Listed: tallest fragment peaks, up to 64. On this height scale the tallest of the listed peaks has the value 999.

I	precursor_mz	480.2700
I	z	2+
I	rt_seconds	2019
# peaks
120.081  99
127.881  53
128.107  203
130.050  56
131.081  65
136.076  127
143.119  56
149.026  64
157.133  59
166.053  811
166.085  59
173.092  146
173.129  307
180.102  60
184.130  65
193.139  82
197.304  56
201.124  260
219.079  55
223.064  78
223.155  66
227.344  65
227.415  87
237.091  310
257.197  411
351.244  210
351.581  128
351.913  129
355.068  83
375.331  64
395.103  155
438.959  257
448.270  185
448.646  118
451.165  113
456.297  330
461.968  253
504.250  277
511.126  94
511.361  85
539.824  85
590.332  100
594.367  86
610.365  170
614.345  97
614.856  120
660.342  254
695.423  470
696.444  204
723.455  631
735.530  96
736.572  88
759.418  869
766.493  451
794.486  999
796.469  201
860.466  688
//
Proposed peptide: VTVRPGLAM[Oxidation] 0.99
Formula: C41H74N12O12S
Theoretical neutral mass: 958.5270 Da
Mass error: -1.6 ppm
Intensity explained: 63%
Bond coverage: 7 of 8
Precursor neutral mass: 958.525 Da
Fragment ions: {"y1": 166.053, "y2-CH4SO": 173.092, "a2": 173.129, "b2": 201.124, "y2-H2O": 219.079, "y2": 237.091, "precursor-CH4SO++": 448.270, "b4": 456.297, "y5": 504.250, "b6": 610.365, "y6": 660.342, "y7-CH4SO": 695.423, "b7": 723.455, "y7": 759.418, "a8": 766.493, "b8": 794.486, "y8-CH4SO": 796.469, "y8": 860.466}

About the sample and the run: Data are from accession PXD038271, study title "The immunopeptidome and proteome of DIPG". Organism of origin: Homo sapiens. Sample conditions: strain: SU-DIPG35; material: cultured cells; health: diffuse intrinsic pontine glioma; medium: tumor stem medium; extract: HLA-A2 peptide pull-down (BB7.2); method: Q Exactive Plus, nanoLC-MS/MS DDA. No digest: the peptides were measured without adding a protease.